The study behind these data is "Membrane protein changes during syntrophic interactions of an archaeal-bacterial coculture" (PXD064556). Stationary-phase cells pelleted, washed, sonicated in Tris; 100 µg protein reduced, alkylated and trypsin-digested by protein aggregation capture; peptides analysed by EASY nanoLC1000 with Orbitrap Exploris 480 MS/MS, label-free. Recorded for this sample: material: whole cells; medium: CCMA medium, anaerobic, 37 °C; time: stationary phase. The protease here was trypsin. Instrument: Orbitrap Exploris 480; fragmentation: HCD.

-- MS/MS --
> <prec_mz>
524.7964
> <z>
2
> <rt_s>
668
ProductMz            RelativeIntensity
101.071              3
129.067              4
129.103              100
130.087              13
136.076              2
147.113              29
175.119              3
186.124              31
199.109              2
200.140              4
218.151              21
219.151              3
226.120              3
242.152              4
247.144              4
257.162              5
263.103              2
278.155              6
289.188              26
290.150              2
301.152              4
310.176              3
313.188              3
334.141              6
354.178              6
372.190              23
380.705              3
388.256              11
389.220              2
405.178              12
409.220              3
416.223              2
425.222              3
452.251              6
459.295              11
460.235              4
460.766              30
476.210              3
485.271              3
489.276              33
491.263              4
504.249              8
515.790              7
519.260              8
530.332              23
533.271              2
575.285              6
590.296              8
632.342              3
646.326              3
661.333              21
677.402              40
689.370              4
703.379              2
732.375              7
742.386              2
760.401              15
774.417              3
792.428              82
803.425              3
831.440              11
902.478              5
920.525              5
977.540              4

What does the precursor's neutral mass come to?
M = (m/z − 1.00728) × 2 = 1047.578 Da.

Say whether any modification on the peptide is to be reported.
No modifications to list.

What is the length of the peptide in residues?
Residue count: 11.

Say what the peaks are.
| m/z | ion |
|---|---|
| 147.113 | y1 +K |
| 218.151 | y2 +A |
| 289.188 | y3 +A |
| 388.256 | y4 +V |
| 459.295 | y5 +A |
| 530.332 | y6 +A |
| 677.402 | y7 +F |
| 792.428 | y8 +D |
| 920.525 | y9 +K |
| 460.766 | y9(2+) |
| 977.540 | y10 +G |
| 489.276 | y10(2+) |
| 129.067 | b2 +AG |
| 257.162 | b3 +K |
| 372.190 | b4 +D |
| 519.260 | b5 +F |
| 590.296 | b6 +A |
| 661.333 | b7 +A |
| 760.401 | b8 +V |
| 380.705 | b8(2+) |
| 831.440 | b9 +A |
| 416.223 | b9(2+) |
| 902.478 | b10 +A |
| 129.103 | y1-H2O |
| 130.087 | y1-NH3 |
| 200.140 | y2-H2O |
| 774.417 | y8-H2O |
| 452.251 | y9-NH3(2+) |
| 354.178 | b4-H2O |
| 742.386 | b8-H2O |
| 101.071 | a2 |
| 491.263 | a5 |
| 515.790 | p-H2O(2+) |
| 186.124 | int. GK |
| 242.152 | int. AAV |
| 263.103 | int. DF |
| 290.150 | int. FAA |
| 301.152 | int. GKD |
| 313.188 | int. AAVA |
| 334.141 | int. DFA |
| 389.220 | int. FAAV |
| 405.178 | int. DFAA |

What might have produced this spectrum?
- AGKDFAAVAAK 0.99

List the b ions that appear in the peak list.
b2, b3, b4, b5, b6, b7, b8, b9 and b10.

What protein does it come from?
Periplasmic chaperone PpiD (DVU_1065, Q72D64, Nitratidesulfovibrio vulgaris), residues 302 to 312.